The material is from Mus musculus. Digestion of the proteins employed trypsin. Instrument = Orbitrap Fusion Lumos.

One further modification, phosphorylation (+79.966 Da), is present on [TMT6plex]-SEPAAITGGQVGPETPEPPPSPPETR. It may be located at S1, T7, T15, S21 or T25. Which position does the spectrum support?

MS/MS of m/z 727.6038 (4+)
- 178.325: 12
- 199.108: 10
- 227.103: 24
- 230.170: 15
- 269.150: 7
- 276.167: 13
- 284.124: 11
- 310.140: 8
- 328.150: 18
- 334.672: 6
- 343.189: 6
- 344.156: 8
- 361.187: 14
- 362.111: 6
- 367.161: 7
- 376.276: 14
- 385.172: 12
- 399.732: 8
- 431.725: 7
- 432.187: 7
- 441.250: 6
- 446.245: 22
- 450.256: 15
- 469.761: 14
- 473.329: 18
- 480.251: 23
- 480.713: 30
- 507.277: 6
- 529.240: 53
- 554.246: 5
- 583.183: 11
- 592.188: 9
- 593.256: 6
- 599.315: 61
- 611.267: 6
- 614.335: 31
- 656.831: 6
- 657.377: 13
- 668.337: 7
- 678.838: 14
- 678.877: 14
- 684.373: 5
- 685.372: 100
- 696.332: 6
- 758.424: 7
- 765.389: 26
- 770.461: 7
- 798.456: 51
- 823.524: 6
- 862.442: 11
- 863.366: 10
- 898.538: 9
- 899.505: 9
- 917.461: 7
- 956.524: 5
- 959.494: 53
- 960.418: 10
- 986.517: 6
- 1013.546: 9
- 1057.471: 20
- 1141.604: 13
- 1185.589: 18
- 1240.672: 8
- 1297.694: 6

Position of the modification: S21. Written out: [TMT6plex]-SEPAAITGGQVGPETPEPPPS[Phospho]PPETR. A modification at S21 accounts for y2 at 276.167 and y5 at 599.315, whereas one at T25 does not. y8(2+) at 480.713, y9(2+) at 529.240 and y9 at 1057.471: consistent with S21, not with T15. S21 accounts for y8(2+) at 480.713, y9(2+) at 529.240 and y9 at 1057.471, which T7 cannot do.

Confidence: confident, 99%
Identified fragments: TP internal 199.11, EP internal 227.10, whole tag 230.17, y2 276.17, GPE internal 284.12, PET-H2O internal 310.14, PET internal 328.15, y6-H3PO4(2+) 334.67, TGGQ internal 344.16, PPS[Phospho] internal 362.11, GPET internal 385.17, y8-H3PO4(2+) 431.73, y7(2+) 432.19, b2 446.25, y9-H3PO4(2+) 480.25, y8(2+) 480.71, y9(2+) 529.24, PETPE internal 554.25, y5 599.32, b4 614.34, a5 657.38, y6-H3PO4 668.34, b5 685.37, y7-H3PO4 765.39, a6 770.46, b6 798.46, y8-H3PO4 862.44, y7 863.37, b7 899.51, b8 956.52, y9-H3PO4 959.49, y8 960.42, b9 1013.55, y9 1057.47, b10 1141.60, y11-H3PO4 1185.59, b11 1240.67, b12 1297.69